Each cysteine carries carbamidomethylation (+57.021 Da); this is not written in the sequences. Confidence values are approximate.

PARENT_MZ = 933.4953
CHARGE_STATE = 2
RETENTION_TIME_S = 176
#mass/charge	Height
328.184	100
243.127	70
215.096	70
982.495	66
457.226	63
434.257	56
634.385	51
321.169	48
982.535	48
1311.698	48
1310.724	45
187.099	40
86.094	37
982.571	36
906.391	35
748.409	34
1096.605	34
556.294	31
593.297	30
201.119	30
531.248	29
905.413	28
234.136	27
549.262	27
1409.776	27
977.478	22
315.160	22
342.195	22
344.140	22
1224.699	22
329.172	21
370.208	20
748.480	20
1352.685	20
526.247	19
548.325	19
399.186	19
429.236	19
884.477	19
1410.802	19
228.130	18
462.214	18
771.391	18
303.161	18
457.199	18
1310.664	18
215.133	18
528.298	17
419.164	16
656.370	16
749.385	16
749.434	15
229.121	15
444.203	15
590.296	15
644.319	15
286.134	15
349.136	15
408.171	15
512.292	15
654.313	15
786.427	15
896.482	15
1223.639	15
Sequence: DVLEVSQLSFNSILSSK
Assignment confidence: 99%
Modified residues: none; Formula: C82H136N20O29; Calculated mass: 1864.9782 Da; Mass error: -1.2 ppm; Backbone bonds with an ion: 12 of 16; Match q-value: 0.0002; Residues the ladder does not order: D1-V2, S9-F10, S12-I13, S16-K17
Ions assigned:
234.136 → y2
321.169 → y3
434.257 → y4
634.385 → y6
748.409 → y7
982.535 → y9
548.325 → y10++
1223.639 → y11
1310.724 → y12
1409.776 → y13
215.096 → b2
328.184 → b3
457.226 → b4
556.294 → b5
771.391 → b7
884.477 → b8
303.161 → y3-H2O
187.099 → a2
429.236 → a4
528.298 → a5
201.119 → LS internal
229.121 → EV internal
315.160 → VSQ internal
342.195 → VLE internal
444.203 → EVSQ internal
86.094 → Imm-L/I
1410.802 → y13 13C

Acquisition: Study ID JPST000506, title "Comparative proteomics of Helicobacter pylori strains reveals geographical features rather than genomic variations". The proteins had been digested by trypsin.